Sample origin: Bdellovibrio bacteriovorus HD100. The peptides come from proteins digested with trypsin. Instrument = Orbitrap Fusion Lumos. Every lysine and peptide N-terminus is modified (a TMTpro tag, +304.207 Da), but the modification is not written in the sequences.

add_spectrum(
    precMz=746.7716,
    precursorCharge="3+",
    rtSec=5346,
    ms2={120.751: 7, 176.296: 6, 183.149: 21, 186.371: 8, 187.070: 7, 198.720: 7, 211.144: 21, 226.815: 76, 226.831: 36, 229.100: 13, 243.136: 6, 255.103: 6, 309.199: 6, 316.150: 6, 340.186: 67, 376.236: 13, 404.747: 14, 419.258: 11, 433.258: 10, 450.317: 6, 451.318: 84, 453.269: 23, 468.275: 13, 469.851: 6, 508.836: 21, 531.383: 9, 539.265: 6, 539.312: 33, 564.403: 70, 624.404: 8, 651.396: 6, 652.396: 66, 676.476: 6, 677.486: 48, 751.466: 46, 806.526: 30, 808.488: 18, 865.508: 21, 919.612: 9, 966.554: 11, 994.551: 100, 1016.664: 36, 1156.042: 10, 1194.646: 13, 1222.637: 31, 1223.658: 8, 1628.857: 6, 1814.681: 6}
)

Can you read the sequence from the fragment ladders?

Precursor m/z 746.7716, charge 3+, neutral mass 2237.293 Da.

The y ladder begins at 19.018 (water plus a proton) and is read from the C-terminus:
y1 451.318: +432.300 = K(+304.21)
y2 564.403: +113.085 = L/I
y3 677.486: +113.083 = L/I
y4 806.526: +129.040 = E
y5 919.612: +113.086 = L/I
y6 1016.664: +97.052 = P
Intact peptide (MH+) less the final y ion: 1221.64 = an unassigned stretch

b series, N-terminal end first, starting from the mass of a proton (1.007):
b1 468.275: +467.268 = Y with the terminal +304.21
b2 539.312: +71.037 = A
b3 652.396: +113.084 = L/I
b4 751.466: +99.070 = V
b5 808.488: +57.022 = G
b6 865.508: +57.020 = G
b7 994.551: +129.043 = E
b9 1222.637: +228.086 = possibly M + P, or N + N (order not shown)

From these steps alone: YALVGGE[228.086 Da]PLELLK. Leu and Ile weigh the same, so both are written L.

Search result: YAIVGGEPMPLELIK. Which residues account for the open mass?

- PM: calculated 228.093, observed 228.086
The whole peptide comes to 2237.299 Da, against 2237.293 measured.

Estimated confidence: very high, 99%
Annotated peaks: 451.32 y1 | 564.40 y2 | 677.49 y3 | 806.53 y4 | 919.61 y5 | 1016.66 y6 | 508.84 y6++ | 468.28 b1 | 539.31 b2 | 652.40 b3 | 751.47 b4 | 808.49 b5 | 865.51 b6 | 994.55 b7 | 1222.64 b9 | 624.40 a3 | 966.55 a7 | 1194.65 a9 | 183.15 PL-CO internal | 187.07 GE internal | 211.14 PL internal | 229.10 PM internal | 340.19 PLE internal | 453.27 PLEL internal